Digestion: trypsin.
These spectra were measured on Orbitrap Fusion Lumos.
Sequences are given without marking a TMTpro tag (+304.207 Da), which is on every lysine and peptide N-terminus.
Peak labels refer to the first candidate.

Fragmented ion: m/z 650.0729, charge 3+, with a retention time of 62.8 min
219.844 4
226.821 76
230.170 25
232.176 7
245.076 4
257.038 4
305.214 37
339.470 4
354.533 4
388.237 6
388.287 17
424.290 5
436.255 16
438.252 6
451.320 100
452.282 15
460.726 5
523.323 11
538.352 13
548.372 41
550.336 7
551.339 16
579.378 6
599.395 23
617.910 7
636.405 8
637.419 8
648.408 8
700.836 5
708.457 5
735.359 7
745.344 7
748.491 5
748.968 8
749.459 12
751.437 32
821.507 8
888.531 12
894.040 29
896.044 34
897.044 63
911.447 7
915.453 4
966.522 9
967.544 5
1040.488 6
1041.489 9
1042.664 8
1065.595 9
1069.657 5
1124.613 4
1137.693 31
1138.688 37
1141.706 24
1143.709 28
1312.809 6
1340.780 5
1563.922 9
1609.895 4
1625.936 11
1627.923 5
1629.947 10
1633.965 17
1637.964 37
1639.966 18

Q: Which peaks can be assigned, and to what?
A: y1 at 451.320; y5++ at 599.395; y6 at 1312.809; y8++ at 748.968; b1 at 452.282; b2 at 523.323; b3 at 636.405; b4 at 751.437; b6 at 966.522; b7 at 1065.595; b8++ at 749.459; a1 at 424.290; whole tag at 305.214

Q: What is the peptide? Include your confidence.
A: FALDSQVKK (99%)
Probably co-isolated: AGYAEDEVVAVSK, charge 3, m/z 649.36; its peaks: y2 at 538.352; y3 at 637.419; y4 at 708.457; b6 at 911.447; b7 at 1040.488